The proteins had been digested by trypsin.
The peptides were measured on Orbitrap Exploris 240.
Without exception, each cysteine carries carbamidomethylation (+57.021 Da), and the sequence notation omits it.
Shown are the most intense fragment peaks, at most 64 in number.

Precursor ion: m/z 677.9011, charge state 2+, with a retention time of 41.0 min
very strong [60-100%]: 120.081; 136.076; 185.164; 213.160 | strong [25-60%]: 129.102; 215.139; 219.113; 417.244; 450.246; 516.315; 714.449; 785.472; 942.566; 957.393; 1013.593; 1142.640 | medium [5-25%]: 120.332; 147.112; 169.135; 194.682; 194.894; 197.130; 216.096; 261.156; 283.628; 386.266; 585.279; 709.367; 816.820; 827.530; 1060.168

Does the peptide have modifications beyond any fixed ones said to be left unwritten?
None to report.

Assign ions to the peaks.
y1 +K at 147.112, y3 +GG at 261.156, y5 +GV at 417.244, y6 +V at 516.315, y8 +VV at 714.449, y9 +I at 827.530, y10 +D at 942.566, y11 +A at 1013.593, y12 +E at 1142.640, b2 +VL at 213.160, y1-18 at 129.102, a2 at 185.164

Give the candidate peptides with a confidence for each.
1. VLEADIVVVGVGGK [99%]

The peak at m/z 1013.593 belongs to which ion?
m/z 1013.593 is assigned as y11, that is, the last 11 residues (ADIVVVGVGGK), charge 1+.

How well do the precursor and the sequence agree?
We calculate m/z 677.9007, so the error is +0.6 ppm.

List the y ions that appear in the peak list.
y1, y3, y5, y6, y8, y9, y10, y11 and y12.

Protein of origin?
monodehydroascorbate reductase (NADH) (OLEA9_A080688, A0A8S0VDL4), residues 278 to 291 (shared; other genes: 1).